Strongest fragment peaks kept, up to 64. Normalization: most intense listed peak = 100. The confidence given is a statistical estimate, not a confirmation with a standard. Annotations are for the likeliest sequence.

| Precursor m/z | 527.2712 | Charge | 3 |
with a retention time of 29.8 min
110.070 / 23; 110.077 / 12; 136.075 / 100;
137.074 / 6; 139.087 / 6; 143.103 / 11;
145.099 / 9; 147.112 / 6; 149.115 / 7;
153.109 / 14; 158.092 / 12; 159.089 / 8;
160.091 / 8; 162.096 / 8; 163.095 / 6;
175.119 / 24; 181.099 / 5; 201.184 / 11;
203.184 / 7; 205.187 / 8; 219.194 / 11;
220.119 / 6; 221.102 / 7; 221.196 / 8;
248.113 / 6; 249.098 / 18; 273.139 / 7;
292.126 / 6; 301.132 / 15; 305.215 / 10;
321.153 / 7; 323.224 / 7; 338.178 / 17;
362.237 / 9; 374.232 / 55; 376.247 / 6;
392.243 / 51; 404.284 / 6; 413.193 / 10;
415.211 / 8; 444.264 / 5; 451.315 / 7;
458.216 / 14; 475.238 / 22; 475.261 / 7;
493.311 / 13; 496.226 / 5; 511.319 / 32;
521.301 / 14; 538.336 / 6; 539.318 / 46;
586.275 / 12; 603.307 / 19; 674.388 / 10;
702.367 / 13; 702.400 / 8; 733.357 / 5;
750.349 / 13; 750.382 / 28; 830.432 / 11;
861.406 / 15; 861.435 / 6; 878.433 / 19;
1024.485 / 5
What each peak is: 175.119 (y1); 338.178 (y2); 475.238 (y3); 603.307 (y4); 750.382 (y5); 878.433 (y6); 392.243 (b1); 539.318 (b2); 702.367 (b3); 830.432 (b4); 158.092 (y1-NH3); 321.153 (y2-NH3); 458.216 (y3-NH3); 586.275 (y4-NH3); 861.406 (y6-NH3); 521.301 (b2-H2O); 511.319 (a2); 674.388 (a3); 301.132 (int. HY); 413.193 (int. FQH); 110.070 (imm(H)); 136.075 (imm(Y))
Peptide call: (+304.21)-SFYQFQHYR
Confidence: confident, 99%
Other possibilities: nothing close
Modifications: an iTRAQ 8-plex tag on the N-terminus; Error: +2.0 ppm; Matched intensity: 57%; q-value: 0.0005; Species: Felis catus; Measured neutral mass: 1578.792 Da; Order not shown by the fragments: none

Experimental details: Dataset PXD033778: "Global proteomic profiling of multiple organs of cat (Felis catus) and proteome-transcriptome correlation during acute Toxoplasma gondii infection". This one is from Felis catus. Conditions of this sample: time: 7 days post-infection. The protease here was trypsin. Measured on TripleTOF 5600.